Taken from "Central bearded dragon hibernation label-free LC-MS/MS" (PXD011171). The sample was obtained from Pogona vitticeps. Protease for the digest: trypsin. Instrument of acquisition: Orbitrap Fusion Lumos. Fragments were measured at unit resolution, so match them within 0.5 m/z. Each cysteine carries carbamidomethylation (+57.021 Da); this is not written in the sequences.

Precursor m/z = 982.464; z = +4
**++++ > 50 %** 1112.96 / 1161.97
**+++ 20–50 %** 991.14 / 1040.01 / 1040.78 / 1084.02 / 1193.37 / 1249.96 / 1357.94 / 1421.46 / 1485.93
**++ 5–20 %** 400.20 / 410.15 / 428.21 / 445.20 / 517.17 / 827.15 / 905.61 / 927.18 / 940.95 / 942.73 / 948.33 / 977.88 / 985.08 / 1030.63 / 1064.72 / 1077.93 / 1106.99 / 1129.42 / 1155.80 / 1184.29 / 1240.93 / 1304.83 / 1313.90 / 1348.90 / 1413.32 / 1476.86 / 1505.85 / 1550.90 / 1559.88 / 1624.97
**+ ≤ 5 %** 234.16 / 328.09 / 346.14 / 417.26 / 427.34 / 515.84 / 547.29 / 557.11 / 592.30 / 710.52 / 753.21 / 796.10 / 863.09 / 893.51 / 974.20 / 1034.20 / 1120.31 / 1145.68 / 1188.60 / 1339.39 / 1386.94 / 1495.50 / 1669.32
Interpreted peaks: 234.16 (y2); 517.17 (y5); 1030.63 (y9); 515.84 (y9(2+)); 1145.68 (y10); 1505.85 (y13); 827.15 (y14(2+)); 927.18 (y16(2+)); 1064.72 (y18(2+)); 1193.37 (y20(2+)); 1249.96 (y21(2+)); 1313.90 (y22(2+)); 905.61 (y23(3+)); 1421.46 (y24(2+)); 1485.93 (y25(2+)); 1040.01 (y26(3+)); 1624.97 (y27(2+)); 1112.96 (y28(3+)); 1161.97 (y29(3+)); 346.14 (b4); 445.20 (b5); 592.30 (b6); 974.20 (b17(2+)); 1184.29 (y20-H2O(2+)); 1304.83 (y22-H2O(2+)); 1476.86 (y25-H2O(2+)); 985.08 (y25-H2O(3+)); 1155.80 (y29-H2O(3+)); 328.09 (b4-H2O); 427.34 (b5-H2O); 428.21 (b5-NH3); 417.26 (a5); 991.14 (y17(2+) or y25(3+))
Plausible peptides:
- GSSNVFSMFEQSQIQEFKEAFSCIDQNRDGIISK 0.99
Calculated monoisotopic mass: 3925.8251 Da
Matched intensity: 66%
Bond coverage: 20 of 33
Observed mass: 3925.827 Da
Order not fixed by the main ion series: G1-N4, Q15-E16, E19-A20, S22-I24, Q26-D29, G30-I32, S33-K34